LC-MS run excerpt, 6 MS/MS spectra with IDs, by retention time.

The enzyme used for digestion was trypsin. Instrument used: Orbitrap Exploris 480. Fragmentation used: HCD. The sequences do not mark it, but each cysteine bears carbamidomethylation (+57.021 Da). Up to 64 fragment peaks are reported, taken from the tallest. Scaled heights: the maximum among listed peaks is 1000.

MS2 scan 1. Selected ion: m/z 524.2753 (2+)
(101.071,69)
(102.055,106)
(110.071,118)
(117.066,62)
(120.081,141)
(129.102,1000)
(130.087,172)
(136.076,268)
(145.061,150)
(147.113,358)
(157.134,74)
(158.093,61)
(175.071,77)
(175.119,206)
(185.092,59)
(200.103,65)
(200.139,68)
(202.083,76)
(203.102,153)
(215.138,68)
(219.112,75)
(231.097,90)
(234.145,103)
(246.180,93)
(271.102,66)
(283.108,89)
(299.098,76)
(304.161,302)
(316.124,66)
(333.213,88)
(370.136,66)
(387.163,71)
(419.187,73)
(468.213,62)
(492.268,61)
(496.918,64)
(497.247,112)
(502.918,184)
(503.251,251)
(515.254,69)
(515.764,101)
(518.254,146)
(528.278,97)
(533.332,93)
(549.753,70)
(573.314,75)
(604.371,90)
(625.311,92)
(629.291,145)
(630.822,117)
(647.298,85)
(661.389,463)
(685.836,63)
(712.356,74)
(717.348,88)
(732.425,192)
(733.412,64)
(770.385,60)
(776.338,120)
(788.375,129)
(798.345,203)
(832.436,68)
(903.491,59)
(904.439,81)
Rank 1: SGGNAGASISVK - 99%
Precursor neutral mass: 1046.536 Da
Fragment assignments:
(101.071,69) = ?
(102.055,106) = ?
(110.071,118) = ?
(117.066,62) = a2
(120.081,141) = ?
(129.102,1000) = y1-H2O
(130.087,172) = y1-NH3
(136.076,268) = ?
(145.061,150) = b2
(147.113,358) = y1
(157.134,74) = ?
(158.093,61) = ?
(175.071,77) = ?
(175.119,206) = ?
(185.092,59) = ?
(200.103,65) = int(AGA)
(200.139,68) = ?
(202.083,76) = b3
(203.102,153) = ?
(215.138,68) = ?
(219.112,75) = ?
(231.097,90) = ?
(234.145,103) = ?
(246.180,93) = y2
(271.102,66) = ?
(283.108,89) = ?
(299.098,76) = b4-NH3
(304.161,302) = ?
(316.124,66) = b4
(333.213,88) = y3
(370.136,66) = b5-NH3
(387.163,71) = b5
(419.187,73) = ?
(468.213,62) = ?
(492.268,61) = ?
(496.918,64) = ?
(497.247,112) = ?
(502.918,184) = ?
(503.251,251) = ?
(515.254,69) = ?
(515.764,101) = prec-NH3^2
(518.254,146) = ?
(528.278,97) = ?
(533.332,93) = y5
(549.753,70) = ?
(573.314,75) = ?
(604.371,90) = y6
(625.311,92) = ?
(629.291,145) = ?
(630.822,117) = ?
(647.298,85) = ?
(661.389,463) = y7
(685.836,63) = ?
(712.356,74) = ?
(717.348,88) = ?
(732.425,192) = y8
(733.412,64) = ?
(770.385,60) = ?
(776.338,120) = ?
(788.375,129) = ?
(798.345,203) = ?
(832.436,68) = ?
(903.491,59) = y10
(904.439,81) = ?

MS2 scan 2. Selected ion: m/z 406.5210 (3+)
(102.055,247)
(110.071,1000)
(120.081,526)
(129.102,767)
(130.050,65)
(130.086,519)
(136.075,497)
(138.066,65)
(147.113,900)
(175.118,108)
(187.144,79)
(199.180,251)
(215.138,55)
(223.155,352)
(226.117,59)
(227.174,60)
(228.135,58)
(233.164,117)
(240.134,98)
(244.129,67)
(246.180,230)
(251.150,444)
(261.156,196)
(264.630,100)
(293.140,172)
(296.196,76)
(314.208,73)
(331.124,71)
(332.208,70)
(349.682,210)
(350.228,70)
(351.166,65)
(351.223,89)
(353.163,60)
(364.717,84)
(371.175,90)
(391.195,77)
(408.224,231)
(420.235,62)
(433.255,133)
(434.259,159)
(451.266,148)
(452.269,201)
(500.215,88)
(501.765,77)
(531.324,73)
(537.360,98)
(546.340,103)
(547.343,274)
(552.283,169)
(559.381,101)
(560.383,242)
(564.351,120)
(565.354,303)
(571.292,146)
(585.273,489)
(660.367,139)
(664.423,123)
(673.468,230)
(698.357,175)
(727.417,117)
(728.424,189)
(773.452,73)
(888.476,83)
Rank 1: EKMEEYFNK - 99%
Precursor neutral mass: 1216.541 Da
Fragment assignments:
(102.055,247) = a1
(110.071,1000) = ?
(120.081,526) = F immonium
(129.102,767) = y1-H2O
(130.050,65) = ?
(130.086,519) = y1-NH3
(136.075,497) = Y immonium
(138.066,65) = ?
(147.113,900) = y1
(175.118,108) = ?
(187.144,79) = ?
(199.180,251) = ?
(215.138,55) = ?
(223.155,352) = ?
(226.117,59) = ?
(227.174,60) = ?
(228.135,58) = ?
(233.164,117) = ?
(240.134,98) = b2-H2O
(244.129,67) = y2-NH3
(246.180,230) = ?
(251.150,444) = ?
(261.156,196) = y2
(264.630,100) = ?
(293.140,172) = ?
(296.196,76) = ?
(314.208,73) = ?
(331.124,71) = ?
(332.208,70) = ?
(349.682,210) = ?
(350.228,70) = ?
(351.166,65) = ?
(351.223,89) = ?
(353.163,60) = ?
(364.717,84) = ?
(371.175,90) = b3-H2O
(391.195,77) = y3-NH3
(408.224,231) = y3
(420.235,62) = ?
(433.255,133) = ?
(434.259,159) = ?
(451.266,148) = ?
(452.269,201) = ?
(500.215,88) = b4-H2O
(501.765,77) = ?
(531.324,73) = ?
(537.360,98) = ?
(546.340,103) = ?
(547.343,274) = ?
(552.283,169) = ?
(559.381,101) = ?
(560.383,242) = ?
(564.351,120) = ?
(565.354,303) = ?
(571.292,146) = y4
(585.273,489) = ?
(660.367,139) = ?
(664.423,123) = ?
(673.468,230) = ?
(698.357,175) = ?
(727.417,117) = ?
(728.424,189) = ?
(773.452,73) = ?
(888.476,83) = ?
Probable second peptide in the scan: ITNDIELKDR [z=3] - 175.118 y1, 215.138 b2, 531.324 y4, 660.367 y5, 773.452 y6, 888.476 y7

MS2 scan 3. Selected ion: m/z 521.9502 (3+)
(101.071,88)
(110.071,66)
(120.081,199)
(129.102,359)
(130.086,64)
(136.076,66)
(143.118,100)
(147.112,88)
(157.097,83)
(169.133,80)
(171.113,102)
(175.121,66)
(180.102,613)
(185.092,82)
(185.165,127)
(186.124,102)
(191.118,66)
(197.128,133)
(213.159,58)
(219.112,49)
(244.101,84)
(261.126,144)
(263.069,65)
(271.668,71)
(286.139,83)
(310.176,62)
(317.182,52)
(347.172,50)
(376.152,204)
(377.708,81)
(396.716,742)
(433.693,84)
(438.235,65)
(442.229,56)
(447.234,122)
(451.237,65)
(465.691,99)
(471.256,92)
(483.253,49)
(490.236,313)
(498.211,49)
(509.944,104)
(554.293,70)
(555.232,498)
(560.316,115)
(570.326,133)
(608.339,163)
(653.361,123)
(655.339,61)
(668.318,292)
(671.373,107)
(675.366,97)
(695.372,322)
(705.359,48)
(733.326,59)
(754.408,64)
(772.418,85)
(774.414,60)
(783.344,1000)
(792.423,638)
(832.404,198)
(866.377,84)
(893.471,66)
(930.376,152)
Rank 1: GKEGVVTTPSGLQYK - 99%
Precursor neutral mass: 1562.829 Da
Fragment assignments:
(101.071,88) = Q immonium
(110.071,66) = ?
(120.081,199) = ?
(129.102,359) = y1-H2O
(130.086,64) = y1-NH3
(136.076,66) = Y immonium
(143.118,100) = ?
(147.112,88) = y1
(157.097,83) = ?
(169.133,80) = ?
(171.113,102) = ?
(175.121,66) = ?
(180.102,613) = ?
(185.092,82) = ?
(185.165,127) = ?
(186.124,102) = b2
(191.118,66) = ?
(197.128,133) = ?
(213.159,58) = ?
(219.112,49) = ?
(244.101,84) = ?
(261.126,144) = ?
(263.069,65) = ?
(271.668,71) = ?
(286.139,83) = int(EGV)
(310.176,62) = y2
(317.182,52) = ?
(347.172,50) = ?
(376.152,204) = ?
(377.708,81) = b8-H2O^2
(396.716,742) = y7^2
(433.693,84) = ?
(438.235,65) = y3
(442.229,56) = ?
(447.234,122) = ?
(451.237,65) = ?
(465.691,99) = ?
(471.256,92) = b5
(483.253,49) = int(PSGLQ)
(490.236,313) = ?
(498.211,49) = ?
(509.944,104) = ?
(554.293,70) = ?
(555.232,498) = ?
(560.316,115) = ?
(570.326,133) = b6
(608.339,163) = y5
(653.361,123) = b7-H2O
(655.339,61) = ?
(668.318,292) = ?
(671.373,107) = b7
(675.366,97) = ?
(695.372,322) = y6
(705.359,48) = ?
(733.326,59) = ?
(754.408,64) = b8-H2O
(772.418,85) = b8
(774.414,60) = y7-H2O
(783.344,1000) = ?
(792.423,638) = y7
(832.404,198) = ?
(866.377,84) = ?
(893.471,66) = y8
(930.376,152) = ?
Probable second peptide in the scan: LM(ox)DIGCYR [z=2] - 261.126 b2, 376.152 b3, 498.211 y3, 555.232 y4, 668.318 y5, 783.344 y6, 930.376 y7

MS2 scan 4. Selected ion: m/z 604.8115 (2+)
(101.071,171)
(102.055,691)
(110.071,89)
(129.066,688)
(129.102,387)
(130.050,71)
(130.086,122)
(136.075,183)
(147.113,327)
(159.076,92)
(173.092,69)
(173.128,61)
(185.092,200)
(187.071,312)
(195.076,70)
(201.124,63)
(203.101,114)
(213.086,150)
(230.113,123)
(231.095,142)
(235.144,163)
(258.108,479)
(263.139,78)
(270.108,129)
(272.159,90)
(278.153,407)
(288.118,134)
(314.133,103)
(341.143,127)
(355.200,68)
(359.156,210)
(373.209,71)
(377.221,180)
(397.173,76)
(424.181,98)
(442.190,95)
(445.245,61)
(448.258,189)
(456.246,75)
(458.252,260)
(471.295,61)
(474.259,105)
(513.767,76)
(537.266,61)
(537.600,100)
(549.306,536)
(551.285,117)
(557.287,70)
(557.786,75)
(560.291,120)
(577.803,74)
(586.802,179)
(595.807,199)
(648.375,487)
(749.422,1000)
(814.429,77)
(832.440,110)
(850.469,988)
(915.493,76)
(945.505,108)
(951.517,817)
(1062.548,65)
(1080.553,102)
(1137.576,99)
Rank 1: AGETTTVTAVMK - 99%
Precursor neutral mass: 1207.608 Da
Fragment assignments:
(101.071,171) = a2
(102.055,691) = E immonium
(110.071,89) = ?
(129.066,688) = b2
(129.102,387) = y1-H2O
(130.050,71) = ?
(130.086,122) = y1-NH3
(136.075,183) = ?
(147.113,327) = y1
(159.076,92) = int(GE-CO)
(173.092,69) = int(TA)
(173.128,61) = int(TV-CO)
(185.092,200) = int(TT-H2O)
(187.071,312) = int(GE)
(195.076,70) = ?
(201.124,63) = int(TV)
(203.101,114) = int(TT)
(213.086,150) = int(ET-H2O)
(230.113,123) = a3
(231.095,142) = int(ET)
(235.144,163) = ?
(258.108,479) = b3
(263.139,78) = ?
(270.108,129) = int(GET-H2O)
(272.159,90) = int(VTA)
(278.153,407) = y2
(288.118,134) = int(GET)
(314.133,103) = ?
(341.143,127) = b4-H2O
(355.200,68) = ?
(359.156,210) = b4
(373.209,71) = int(TVTA)
(377.221,180) = y3
(397.173,76) = ?
(424.181,98) = ?
(442.190,95) = b5-H2O
(445.245,61) = ?
(448.258,189) = y4
(456.246,75) = ?
(458.252,260) = ?
(471.295,61) = ?
(474.259,105) = ?
(513.767,76) = ?
(537.266,61) = ?
(537.600,100) = ?
(549.306,536) = y5
(551.285,117) = ?
(557.287,70) = ?
(557.786,75) = ?
(560.291,120) = y11-H2O^2
(577.803,74) = ?
(586.802,179) = ?
(595.807,199) = prec-H2O^2
(648.375,487) = y6
(749.422,1000) = y7
(814.429,77) = ?
(832.440,110) = ?
(850.469,988) = y8
(915.493,76) = ?
(945.505,108) = ?
(951.517,817) = y9
(1062.548,65) = y10-H2O
(1080.553,102) = y10
(1137.576,99) = y11

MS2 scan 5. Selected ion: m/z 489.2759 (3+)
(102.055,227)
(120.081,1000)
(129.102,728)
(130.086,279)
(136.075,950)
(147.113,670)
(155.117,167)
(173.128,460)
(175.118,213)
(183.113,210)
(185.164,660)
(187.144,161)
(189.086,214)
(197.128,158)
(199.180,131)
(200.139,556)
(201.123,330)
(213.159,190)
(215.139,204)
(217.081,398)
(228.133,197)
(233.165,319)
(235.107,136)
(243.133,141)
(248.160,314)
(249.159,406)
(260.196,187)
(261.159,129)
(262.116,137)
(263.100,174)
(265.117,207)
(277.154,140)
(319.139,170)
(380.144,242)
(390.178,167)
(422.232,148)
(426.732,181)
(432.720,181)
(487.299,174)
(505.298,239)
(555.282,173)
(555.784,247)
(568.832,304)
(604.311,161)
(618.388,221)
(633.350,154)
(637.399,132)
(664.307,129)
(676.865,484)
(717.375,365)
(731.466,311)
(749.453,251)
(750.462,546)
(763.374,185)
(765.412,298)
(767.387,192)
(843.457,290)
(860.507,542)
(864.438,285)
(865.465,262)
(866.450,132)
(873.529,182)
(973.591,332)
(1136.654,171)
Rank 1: LSEYLELIKETK - 99%
Precursor neutral mass: 1464.806 Da
Fragment assignments:
(102.055,227) = E immonium
(120.081,1000) = ?
(129.102,728) = y1-H2O
(130.086,279) = y1-NH3
(136.075,950) = Y immonium
(147.113,670) = y1
(155.117,167) = ?
(173.128,460) = a2
(175.118,213) = ?
(183.113,210) = b2-H2O
(185.164,660) = ?
(187.144,161) = ?
(189.086,214) = ?
(197.128,158) = ?
(199.180,131) = ?
(200.139,556) = ?
(201.123,330) = b2
(213.159,190) = ?
(215.139,204) = ?
(217.081,398) = ?
(228.133,197) = ?
(233.165,319) = ?
(235.107,136) = ?
(243.133,141) = ?
(248.160,314) = y2
(249.159,406) = ?
(260.196,187) = ?
(261.159,129) = ?
(262.116,137) = ?
(263.100,174) = ?
(265.117,207) = ?
(277.154,140) = ?
(319.139,170) = ?
(380.144,242) = int(SEY)
(390.178,167) = ?
(422.232,148) = ?
(426.732,181) = ?
(432.720,181) = ?
(487.299,174) = y8^2
(505.298,239) = y4
(555.282,173) = ?
(555.784,247) = ?
(568.832,304) = y9^2
(604.311,161) = ?
(618.388,221) = ?
(633.350,154) = y10^2
(637.399,132) = ?
(664.307,129) = ?
(676.865,484) = y11^2
(717.375,365) = ?
(731.466,311) = y6
(749.453,251) = ?
(750.462,546) = ?
(763.374,185) = ?
(765.412,298) = ?
(767.387,192) = ?
(843.457,290) = ?
(860.507,542) = y7
(864.438,285) = ?
(865.465,262) = ?
(866.450,132) = ?
(873.529,182) = ?
(973.591,332) = y8
(1136.654,171) = y9

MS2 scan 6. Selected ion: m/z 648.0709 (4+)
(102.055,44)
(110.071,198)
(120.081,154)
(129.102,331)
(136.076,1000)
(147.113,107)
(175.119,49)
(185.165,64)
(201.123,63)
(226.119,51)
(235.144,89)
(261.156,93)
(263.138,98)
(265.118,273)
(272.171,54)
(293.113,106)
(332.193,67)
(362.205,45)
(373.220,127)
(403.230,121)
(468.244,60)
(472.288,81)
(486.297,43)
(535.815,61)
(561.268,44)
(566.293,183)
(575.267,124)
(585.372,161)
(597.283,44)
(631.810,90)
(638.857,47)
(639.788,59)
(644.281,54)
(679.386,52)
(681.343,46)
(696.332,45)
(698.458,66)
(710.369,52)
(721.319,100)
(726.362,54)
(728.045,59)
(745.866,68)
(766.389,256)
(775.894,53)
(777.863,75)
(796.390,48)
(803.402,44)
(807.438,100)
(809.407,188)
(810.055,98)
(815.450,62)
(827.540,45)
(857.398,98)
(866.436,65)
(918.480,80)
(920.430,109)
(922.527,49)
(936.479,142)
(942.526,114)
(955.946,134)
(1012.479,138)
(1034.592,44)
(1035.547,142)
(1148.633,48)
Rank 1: YEDGNRTPLEEHLVEGALYAANK - 99%
Precursor neutral mass: 2588.254 Da
Fragment assignments:
(102.055,44) = E immonium
(110.071,198) = H immonium
(120.081,154) = ?
(129.102,331) = y1-H2O
(136.076,1000) = Y immonium
(147.113,107) = y1
(175.119,49) = ?
(185.165,64) = ?
(201.123,63) = ?
(226.119,51) = ?
(235.144,89) = ?
(261.156,93) = y2
(263.138,98) = ?
(265.118,273) = a2
(272.171,54) = ?
(293.113,106) = b2
(332.193,67) = y3
(362.205,45) = ?
(373.220,127) = ?
(403.230,121) = y4
(468.244,60) = ?
(472.288,81) = ?
(486.297,43) = ?
(535.815,61) = ?
(561.268,44) = ?
(566.293,183) = y5
(575.267,124) = ?
(585.372,161) = ?
(597.283,44) = ?
(631.810,90) = ?
(638.857,47) = ?
(639.788,59) = ?
(644.281,54) = b11-NH3^2
(679.386,52) = ?
(681.343,46) = ?
(696.332,45) = ?
(698.458,66) = ?
(710.369,52) = ?
(721.319,100) = b12^2
(726.362,54) = ?
(728.045,59) = y20^3
(745.866,68) = ?
(766.389,256) = y21^3
(775.894,53) = ?
(777.863,75) = b13^2
(796.390,48) = ?
(803.402,44) = ?
(807.438,100) = y8
(809.407,188) = y22^3
(810.055,98) = ?
(815.450,62) = ?
(827.540,45) = ?
(857.398,98) = ?
(866.436,65) = ?
(918.480,80) = ?
(920.430,109) = b16^2
(922.527,49) = ?
(936.479,142) = y9
(942.526,114) = ?
(955.946,134) = b17^2
(1012.479,138) = ?
(1034.592,44) = ?
(1035.547,142) = y10
(1148.633,48) = y11